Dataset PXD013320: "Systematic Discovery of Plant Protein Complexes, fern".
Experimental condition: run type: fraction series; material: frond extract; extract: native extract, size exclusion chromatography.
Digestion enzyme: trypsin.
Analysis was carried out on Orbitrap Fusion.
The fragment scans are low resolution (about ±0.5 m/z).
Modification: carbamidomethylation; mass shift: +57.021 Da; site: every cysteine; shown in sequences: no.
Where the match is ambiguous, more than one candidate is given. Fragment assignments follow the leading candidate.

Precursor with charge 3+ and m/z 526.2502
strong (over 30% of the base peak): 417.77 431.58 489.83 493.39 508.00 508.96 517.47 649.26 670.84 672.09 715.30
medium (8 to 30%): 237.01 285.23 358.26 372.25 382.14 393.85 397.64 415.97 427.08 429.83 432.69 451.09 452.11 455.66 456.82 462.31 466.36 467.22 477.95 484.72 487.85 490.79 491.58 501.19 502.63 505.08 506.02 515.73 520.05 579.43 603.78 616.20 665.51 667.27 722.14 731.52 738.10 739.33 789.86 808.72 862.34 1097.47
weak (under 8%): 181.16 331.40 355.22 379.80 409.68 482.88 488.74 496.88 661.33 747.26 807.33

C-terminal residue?
Lysine (K)

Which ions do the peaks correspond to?
372.25 y3
715.30 y6
409.68 y11+++
670.84 y12++
739.33 y13++
493.39 y13+++
237.01 b2
616.20 b6
382.14 b7++
862.34 b8
431.58 b8++
667.27 b12++
355.22 y3-NH3

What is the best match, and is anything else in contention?
* VHNAGHM(+15.99)VPMDQPK, near certain

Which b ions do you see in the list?
b2, b6, b7, b8 and b12.